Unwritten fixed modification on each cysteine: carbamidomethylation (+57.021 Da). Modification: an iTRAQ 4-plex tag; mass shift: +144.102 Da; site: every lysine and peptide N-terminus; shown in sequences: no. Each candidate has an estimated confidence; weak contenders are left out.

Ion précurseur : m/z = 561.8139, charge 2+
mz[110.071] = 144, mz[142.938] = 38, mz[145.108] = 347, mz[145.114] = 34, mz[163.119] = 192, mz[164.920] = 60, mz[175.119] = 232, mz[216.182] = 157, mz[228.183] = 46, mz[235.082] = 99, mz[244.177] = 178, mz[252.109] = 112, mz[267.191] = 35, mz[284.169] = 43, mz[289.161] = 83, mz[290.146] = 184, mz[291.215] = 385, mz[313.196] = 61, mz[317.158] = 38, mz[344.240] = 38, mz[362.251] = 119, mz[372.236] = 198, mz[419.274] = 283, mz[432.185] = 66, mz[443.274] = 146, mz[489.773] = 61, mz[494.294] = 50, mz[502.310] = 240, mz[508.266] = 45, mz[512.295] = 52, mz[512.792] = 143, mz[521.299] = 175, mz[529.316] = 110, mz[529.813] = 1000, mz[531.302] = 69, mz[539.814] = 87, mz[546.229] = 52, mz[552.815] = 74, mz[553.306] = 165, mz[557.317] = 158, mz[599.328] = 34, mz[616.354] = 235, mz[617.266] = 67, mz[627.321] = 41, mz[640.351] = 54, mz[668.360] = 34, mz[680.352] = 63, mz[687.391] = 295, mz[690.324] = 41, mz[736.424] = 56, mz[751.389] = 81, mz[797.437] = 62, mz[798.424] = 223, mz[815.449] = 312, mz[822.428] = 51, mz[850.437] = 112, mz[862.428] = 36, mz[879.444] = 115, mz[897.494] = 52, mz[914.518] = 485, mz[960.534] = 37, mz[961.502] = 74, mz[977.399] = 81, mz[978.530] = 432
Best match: VQANM(ox)GAK - high
PTMs: oxidation on M5 | Precursor mass error: +2.3 ppm | Share of listed intensity explained: 50% | Source protein: Methylmalonate-semialdehyde/malonate-semialdehyde dehydrogenase [acylating], mitochondrial (Aldh6a1, Q9EQ20) | Residues: 280-287
Fragment matches:
529.81	parent-CH4SO++
291.22	y1+
145.11	tag ion
815.45	y7-CH4SO+
687.39	y6-CH4SO+
419.27	y3+
502.31	y4-CH4SO+
616.35	y5-CH4SO+
372.24	b2+
244.18	b1+
557.32	b4+
216.18	a1+
443.27	b3+
362.25	y2+
879.44	y7+
751.39	y6+
680.35	y5+
640.35	b5-CH4SO+
344.24	a2+
862.43	y7-NH3+

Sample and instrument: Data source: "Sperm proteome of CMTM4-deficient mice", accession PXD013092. Source species: Mus musculus. The sample: material: sperm; itraq mix: Cmtm4 knockout and wild type. Proteins were digested with trypsin. Instrument | Q Exactive.